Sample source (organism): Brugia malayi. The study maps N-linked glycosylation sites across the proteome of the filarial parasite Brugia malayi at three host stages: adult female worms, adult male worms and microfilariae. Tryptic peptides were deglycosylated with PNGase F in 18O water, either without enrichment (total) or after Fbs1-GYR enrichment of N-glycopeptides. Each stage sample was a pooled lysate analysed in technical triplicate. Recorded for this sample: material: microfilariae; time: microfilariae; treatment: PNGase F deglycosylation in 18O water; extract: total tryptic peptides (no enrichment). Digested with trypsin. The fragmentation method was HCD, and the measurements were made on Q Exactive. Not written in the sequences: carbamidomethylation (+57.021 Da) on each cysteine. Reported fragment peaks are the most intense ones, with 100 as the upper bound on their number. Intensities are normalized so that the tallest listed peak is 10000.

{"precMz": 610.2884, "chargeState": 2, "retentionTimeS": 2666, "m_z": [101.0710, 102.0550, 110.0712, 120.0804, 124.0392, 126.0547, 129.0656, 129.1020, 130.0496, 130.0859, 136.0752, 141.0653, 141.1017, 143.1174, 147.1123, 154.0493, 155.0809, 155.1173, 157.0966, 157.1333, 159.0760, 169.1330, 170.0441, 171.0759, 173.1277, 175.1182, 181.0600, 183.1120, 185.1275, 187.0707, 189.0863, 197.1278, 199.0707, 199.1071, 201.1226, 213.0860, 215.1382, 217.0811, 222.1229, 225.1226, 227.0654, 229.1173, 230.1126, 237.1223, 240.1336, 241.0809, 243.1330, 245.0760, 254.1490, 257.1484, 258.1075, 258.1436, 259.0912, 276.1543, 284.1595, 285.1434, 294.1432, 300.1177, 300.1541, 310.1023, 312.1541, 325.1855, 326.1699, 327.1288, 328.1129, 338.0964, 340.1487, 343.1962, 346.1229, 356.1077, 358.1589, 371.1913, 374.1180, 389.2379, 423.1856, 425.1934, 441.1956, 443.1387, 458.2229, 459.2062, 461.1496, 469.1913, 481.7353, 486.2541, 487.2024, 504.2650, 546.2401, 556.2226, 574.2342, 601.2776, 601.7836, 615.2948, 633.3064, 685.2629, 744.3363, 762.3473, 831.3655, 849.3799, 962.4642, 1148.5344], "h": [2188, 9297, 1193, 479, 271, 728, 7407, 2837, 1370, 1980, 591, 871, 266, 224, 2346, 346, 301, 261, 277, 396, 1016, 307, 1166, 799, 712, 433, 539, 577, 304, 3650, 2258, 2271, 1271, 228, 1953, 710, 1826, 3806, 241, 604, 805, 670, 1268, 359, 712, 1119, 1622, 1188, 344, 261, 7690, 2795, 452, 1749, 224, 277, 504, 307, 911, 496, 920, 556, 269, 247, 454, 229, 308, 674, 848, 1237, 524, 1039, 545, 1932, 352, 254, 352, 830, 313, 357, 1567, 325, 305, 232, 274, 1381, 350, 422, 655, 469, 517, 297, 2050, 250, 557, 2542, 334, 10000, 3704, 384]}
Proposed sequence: AGELSEEDLEK, firm, 99%
Mods: none
Elemental formula: C50H82N12O23
Theoretical neutral mass: 1218.5616 Da
Error: +0.5 ppm
Protein's organism: Brugia malayi
Assignments:
- 101.0710: a2
- 102.0550: immonium E
- 129.0656: b2
- 129.1020: y1-H2O
- 130.0859: y1-NH3
- 147.1123: y1
- 159.0760: int. GE-CO
- 173.1277: int. LS-CO
- 183.1120: int. LS-H2O
- 187.0707: int. GE
- 189.0863: int. SE-CO
- 199.0707: int. SE-H2O
- 201.1226: int. LS
- 215.1382: int. EL-CO
- 217.0811: int. SE
- 225.1226: int. EL-H2O
- 227.0654: int. ED-H2O
- 229.1173: int. DL
- 230.1126: a3
- 241.0809: int. EE-H2O
- 243.1330: int. EL
- 245.0760: int. ED
- 258.1075: b3
- 258.1436: y2-H2O
- 259.0912: int. EE
- 276.1543: y2
- 300.1541: int. GEL
- 328.1129: int. SEE-H2O
- 340.1487: int. EDL-H2O
- 343.1962: a4
- 346.1229: int. SEE
- 356.1077: int. EED-H2O
- 358.1589: int. EDL
- 371.1913: b4
- 374.1180: int. EED
- 389.2379: y3
- 425.1934: y7 2+
- 458.2229: b5
- 459.2062: int. ELSE
- 461.1496: int. SEED
- 481.7353: y8 2+
- 486.2541: y4-H2O
- 487.2024: int. EEDL
- 504.2650: y4
- 601.2776: parent-H2O 2+
- 601.7836: parent-H2O 2+ M+1
- 615.2948: y5-H2O
- 633.3064: y5
- 744.3363: y6-H2O
- 762.3473: y6
- 831.3655: y7-H2O
- 849.3799: y7
- 962.4642: y8
- 1148.5344: y10